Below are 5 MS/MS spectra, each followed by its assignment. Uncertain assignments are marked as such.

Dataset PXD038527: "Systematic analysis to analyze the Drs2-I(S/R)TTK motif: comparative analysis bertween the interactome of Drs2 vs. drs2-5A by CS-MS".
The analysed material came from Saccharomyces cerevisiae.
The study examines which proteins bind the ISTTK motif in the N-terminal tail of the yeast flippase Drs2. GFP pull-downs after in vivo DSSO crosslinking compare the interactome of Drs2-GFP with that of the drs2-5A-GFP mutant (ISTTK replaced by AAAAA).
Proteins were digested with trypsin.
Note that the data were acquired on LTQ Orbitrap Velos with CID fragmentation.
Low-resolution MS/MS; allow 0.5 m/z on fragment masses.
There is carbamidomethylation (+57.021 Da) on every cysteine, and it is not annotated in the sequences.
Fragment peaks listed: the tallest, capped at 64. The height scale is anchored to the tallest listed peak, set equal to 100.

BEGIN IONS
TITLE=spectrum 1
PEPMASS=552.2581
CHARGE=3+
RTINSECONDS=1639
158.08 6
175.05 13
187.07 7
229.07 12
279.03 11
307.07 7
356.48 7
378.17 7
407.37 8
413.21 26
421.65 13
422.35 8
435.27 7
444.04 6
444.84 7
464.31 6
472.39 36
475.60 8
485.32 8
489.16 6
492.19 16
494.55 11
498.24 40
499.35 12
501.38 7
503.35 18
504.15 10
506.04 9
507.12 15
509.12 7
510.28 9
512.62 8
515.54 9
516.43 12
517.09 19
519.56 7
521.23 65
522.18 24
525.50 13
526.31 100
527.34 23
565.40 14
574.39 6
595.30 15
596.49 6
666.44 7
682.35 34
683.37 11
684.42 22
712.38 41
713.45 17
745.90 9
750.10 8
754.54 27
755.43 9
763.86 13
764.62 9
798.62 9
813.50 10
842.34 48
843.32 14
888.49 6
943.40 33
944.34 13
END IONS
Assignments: y3 +CKK 435.27 | y4 +C 595.30 | y5 +S 682.35 | y6 +C 842.34 | y6++ 421.65 | y7 +T 943.40 | y7++ 472.39 | y8++ +W 565.40 | y13++ 750.10 | b5 413.21 | b6 +I 526.31 | b7 +W 712.38 | b8 +T 813.50 | b8++ 407.37 | b13-H2O++ 745.90 | b6 M+1 527.34 | y4 M+1 596.49 | y5 M+1 683.37 | b7 M+1 713.45 | y6 M+1 843.32 | y7 M+1 944.34
Plausible peptides:
1) RGAAGIWTCSCCKK [very strong, 99%]
Mods: only the fixed ones
Matched intensity: 47%
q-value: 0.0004
Protein's organism: Saccharomyces cerevisiae

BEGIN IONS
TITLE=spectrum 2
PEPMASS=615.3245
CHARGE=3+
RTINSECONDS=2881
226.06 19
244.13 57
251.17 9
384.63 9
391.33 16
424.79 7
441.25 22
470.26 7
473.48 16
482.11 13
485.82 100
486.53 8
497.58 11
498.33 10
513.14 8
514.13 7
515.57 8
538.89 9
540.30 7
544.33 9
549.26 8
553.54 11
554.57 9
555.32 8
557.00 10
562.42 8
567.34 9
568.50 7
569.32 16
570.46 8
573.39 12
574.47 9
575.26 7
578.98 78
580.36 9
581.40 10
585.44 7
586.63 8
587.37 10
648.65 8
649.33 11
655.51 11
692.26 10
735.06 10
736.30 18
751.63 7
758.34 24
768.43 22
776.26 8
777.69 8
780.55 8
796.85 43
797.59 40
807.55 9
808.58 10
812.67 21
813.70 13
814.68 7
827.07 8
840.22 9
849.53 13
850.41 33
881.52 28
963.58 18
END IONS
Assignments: y5 649.33 | y6 +S 736.30 | y7 +N 850.41 | y8 +I 963.58 | y9++ +L 538.89 | y14++ 808.58 | b7 768.43 | b8 +L 881.52 | b8++ 441.25 | b10++ +IN 555.32 | b15++ 849.53 | b12++ or b6 655.51
Plausible peptides:
1) DLKPSNLLINSNCDLK [moderate, 65%]
2) DIKPSNLLLNSNCDLK [very weak, 30%]
I/L variants: identical fragment masses.

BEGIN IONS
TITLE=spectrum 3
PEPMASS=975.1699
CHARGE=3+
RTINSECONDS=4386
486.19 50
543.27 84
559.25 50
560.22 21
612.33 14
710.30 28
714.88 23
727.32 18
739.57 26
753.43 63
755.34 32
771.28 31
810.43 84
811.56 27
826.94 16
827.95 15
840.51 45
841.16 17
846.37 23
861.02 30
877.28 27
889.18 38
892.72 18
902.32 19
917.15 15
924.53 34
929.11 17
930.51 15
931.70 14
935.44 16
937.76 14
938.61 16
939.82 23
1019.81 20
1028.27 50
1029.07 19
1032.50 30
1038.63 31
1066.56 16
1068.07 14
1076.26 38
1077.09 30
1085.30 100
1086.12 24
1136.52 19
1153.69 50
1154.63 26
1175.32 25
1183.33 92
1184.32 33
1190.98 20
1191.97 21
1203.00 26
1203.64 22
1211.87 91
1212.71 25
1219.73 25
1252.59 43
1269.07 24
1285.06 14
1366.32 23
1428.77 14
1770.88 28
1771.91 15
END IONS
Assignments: y4 486.19 | y5 +G 543.27 | y7 +PL 753.43 | y8 +G 810.43 | y9 +N 924.53 | y10 +N 1038.63 | y11 +D 1153.69 | y12 +V 1252.59 | y17++ 889.18 | y19++ +YD 1028.27 | y20++ +N 1085.30 | y22++ +PV 1183.33 | y23++ +G 1211.87 | y24++ +N 1269.07 | b5 559.25 | b7 +PV 755.34 | b9 +NY 1032.50 | b16 1770.88 | b22++ 1190.98 | b23++ +G 1219.73 | y11-NH3 1136.52 | b26-H2O++ 1366.32 | a7 727.32 | b5 M+1 560.22 | y8 M+1 811.56 | y11 M+1 1154.63 | b16 M+1 1771.91
Plausible peptides:
1) [-17.0265]-QLYNGPVNYDGLQLLVDNNGPLGPTLR [very strong, 99%]
Mods: cyclisation to pyroglutamate on the N-terminus
Matched intensity: 59%
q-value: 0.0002
Protein's organism: Saccharomyces cerevisiae

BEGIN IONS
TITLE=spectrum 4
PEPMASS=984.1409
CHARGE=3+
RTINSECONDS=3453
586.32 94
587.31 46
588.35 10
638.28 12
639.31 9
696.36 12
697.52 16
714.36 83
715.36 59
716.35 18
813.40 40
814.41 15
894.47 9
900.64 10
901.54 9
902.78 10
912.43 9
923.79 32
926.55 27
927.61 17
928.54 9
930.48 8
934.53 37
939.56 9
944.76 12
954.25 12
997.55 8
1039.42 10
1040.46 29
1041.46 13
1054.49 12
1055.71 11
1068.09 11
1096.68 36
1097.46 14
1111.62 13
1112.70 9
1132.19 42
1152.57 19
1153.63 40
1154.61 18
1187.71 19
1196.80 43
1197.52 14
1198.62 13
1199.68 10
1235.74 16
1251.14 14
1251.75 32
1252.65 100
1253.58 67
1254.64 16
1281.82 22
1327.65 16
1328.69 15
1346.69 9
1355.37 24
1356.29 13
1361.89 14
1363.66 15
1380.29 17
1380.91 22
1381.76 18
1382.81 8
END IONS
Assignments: y12 1363.66 | y19++ 1068.09 | y20++ +G 1096.68 | y21++ +A 1132.19 | y22++ +E 1196.80 | y24++ +GI 1281.82 | y25++ +F 1355.37 | b9-NH3 930.48
Plausible peptides:
1) QLFGIEAGMDNLKAVQEDEDEGVTVSR [strong, 90%]
Mods: none
Matched intensity: 14%
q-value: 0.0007
Protein's organism: Saccharomyces cerevisiae

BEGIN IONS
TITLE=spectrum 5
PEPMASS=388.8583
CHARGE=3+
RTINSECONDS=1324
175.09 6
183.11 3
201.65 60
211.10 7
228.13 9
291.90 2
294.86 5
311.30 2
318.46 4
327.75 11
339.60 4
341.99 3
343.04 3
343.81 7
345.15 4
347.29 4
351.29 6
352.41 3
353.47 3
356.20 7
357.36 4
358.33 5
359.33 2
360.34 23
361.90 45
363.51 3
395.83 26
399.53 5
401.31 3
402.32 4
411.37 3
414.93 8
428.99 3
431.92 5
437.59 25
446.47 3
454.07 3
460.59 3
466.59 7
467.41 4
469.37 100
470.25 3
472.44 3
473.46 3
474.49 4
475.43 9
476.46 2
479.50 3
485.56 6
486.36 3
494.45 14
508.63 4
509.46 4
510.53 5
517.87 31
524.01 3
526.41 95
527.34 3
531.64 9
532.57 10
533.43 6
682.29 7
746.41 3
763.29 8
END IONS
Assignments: y1 +R 175.09 | y3 +AR 402.32 | y3++ 201.65 | y6++ +MAD 360.34 | y7++ +A 395.83 | y8++ +M[+15.9949] 469.37 | y9++ +N 526.41 | b2 +LN 228.13 | b7 763.29
Plausible peptides:
1) LNM[+15.9949]AMADARR [strong, 95%]
Mods: oxidation on M3
Matched intensity: 49%
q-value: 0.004